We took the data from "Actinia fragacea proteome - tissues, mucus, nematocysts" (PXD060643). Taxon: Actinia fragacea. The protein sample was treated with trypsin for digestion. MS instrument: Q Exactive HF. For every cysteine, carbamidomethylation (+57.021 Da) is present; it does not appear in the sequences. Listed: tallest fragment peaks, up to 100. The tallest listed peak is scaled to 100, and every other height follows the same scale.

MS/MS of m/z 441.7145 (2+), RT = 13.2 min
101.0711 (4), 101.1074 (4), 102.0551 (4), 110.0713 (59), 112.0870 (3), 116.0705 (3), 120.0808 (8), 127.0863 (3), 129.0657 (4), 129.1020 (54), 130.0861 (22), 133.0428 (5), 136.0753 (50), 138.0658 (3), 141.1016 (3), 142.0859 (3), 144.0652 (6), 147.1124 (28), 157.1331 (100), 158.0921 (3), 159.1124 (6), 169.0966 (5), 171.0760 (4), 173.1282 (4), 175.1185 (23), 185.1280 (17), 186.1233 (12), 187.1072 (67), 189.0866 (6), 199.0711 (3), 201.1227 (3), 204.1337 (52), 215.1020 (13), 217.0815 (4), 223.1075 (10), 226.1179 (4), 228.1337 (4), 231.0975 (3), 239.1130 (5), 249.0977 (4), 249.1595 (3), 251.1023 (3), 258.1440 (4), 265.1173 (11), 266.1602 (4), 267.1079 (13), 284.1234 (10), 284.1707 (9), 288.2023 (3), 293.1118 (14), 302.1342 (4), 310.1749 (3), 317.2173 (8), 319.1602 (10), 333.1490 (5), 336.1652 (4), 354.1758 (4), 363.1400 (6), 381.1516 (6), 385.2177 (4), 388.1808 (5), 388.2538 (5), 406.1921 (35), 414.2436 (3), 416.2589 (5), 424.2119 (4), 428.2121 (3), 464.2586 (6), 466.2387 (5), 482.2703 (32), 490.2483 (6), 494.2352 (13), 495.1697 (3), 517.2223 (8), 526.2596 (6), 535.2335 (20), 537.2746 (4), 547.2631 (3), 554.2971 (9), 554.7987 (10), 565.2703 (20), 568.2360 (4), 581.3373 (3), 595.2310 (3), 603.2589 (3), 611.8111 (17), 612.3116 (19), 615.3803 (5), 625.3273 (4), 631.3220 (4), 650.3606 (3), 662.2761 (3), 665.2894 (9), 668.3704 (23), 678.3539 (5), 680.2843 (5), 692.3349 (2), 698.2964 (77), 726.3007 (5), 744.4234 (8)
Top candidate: AIYESDGK, probability 0.99
Mods: none
Chemical formula: C38H59N9O15
Monoisotopic mass: 881.4131 Da
Share of listed intensity explained: 53%
Bonds covered: 6 of 7
Precursor neutral mass: 881.414 Da
Order not fixed by the main ion series: A1-I2
Explained peaks: 101.1074 [immonium K] | 102.0551 [immonium E] | 129.1020 [y1-H2O] | 130.0861 [y1-NH3] | 136.0753 [immonium Y] | 147.1124 [y1] | 157.1331 [a2] | 185.1280 [b2] | 186.1233 [y2-H2O] | 187.1072 [y2-NH3] | 189.0866 [int. ES-CO] | 199.0711 [int. ES-H2O] | 204.1337 [y2] | 217.0815 [int. ES] | 265.1173 [int. YE-CO] | 293.1118 [int. YE] | 302.1342 [y3-NH3] | 319.1602 [y3] | 388.1808 [y4-H2O] | 406.1921 [y4] | 495.1697 [int. YESD] | 517.2223 [y5-H2O] | 535.2335 [y5] | 680.2843 [y6-H2O] | 698.2964 [y6]